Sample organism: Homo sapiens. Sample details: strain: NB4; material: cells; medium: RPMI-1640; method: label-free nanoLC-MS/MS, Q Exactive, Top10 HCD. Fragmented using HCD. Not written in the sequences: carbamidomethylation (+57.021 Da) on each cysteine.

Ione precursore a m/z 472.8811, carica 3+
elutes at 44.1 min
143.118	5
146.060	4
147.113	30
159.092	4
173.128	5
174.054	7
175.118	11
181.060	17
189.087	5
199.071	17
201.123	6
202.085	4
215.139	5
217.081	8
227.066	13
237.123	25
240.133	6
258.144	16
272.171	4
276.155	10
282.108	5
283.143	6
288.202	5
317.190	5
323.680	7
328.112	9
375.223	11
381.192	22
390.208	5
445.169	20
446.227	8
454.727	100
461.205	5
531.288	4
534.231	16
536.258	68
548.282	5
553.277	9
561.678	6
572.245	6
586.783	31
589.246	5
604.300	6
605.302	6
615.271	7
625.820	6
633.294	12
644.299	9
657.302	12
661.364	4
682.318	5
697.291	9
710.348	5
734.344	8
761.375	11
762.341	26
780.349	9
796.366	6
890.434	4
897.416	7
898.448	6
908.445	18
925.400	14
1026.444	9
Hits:
1. EDTYFDRDVEK | secure
Molecular formula: C61H89N15O24; Error: +0.7 ppm; Neutral mass: 1415.621 Da; Order taken from the database: R7-D8
Annotated peaks:
454.727	y7 2+
536.258	y8 2+
586.783	y9 2+
147.113	y1
381.192	y6 2+
908.445	y7
534.231	internal FDRD
258.144	y2-H2O
227.066	b2-H2O
375.223	y3
761.375	y6
276.155	y2
328.112	b3-H2O
644.299	y10 2+
217.081	a2
323.680	y5 2+
890.434	y7-H2O